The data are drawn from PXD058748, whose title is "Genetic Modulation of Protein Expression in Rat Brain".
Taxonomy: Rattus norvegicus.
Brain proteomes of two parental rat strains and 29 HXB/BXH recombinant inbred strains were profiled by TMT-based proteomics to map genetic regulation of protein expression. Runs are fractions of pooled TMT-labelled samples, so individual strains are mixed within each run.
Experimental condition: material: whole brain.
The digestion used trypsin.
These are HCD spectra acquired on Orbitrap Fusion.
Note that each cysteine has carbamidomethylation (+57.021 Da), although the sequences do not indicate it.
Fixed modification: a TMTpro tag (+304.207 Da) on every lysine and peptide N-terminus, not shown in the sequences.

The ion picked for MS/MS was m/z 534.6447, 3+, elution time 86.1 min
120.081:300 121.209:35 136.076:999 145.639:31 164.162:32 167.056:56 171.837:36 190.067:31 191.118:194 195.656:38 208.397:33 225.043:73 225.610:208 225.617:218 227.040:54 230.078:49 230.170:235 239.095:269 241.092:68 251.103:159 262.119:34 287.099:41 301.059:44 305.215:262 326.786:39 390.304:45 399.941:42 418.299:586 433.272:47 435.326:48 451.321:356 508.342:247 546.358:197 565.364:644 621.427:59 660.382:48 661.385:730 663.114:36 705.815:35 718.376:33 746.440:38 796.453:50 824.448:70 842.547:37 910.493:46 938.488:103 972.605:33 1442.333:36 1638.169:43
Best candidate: LQDYNVGGK (confident)
Molecular formula: C59[13C]14H118N14[15N]4O21 | Calculated mass: 1600.9070 Da | Precursor error: +3.3 ppm | Bond coverage: 8 of 8 | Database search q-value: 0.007 | Neutral mass: 1600.912 Da | Residues whose order the peaks leave open: none
Assignments: immonium Y (136.076), intact tag (305.215), a1 (390.304), b1 (418.299), y1 (451.321), y2 (508.342), b2 (546.358), y3 (565.364), b3 (661.385), a4 (796.453), b4 (824.448), a5 (910.493), b5 (938.488)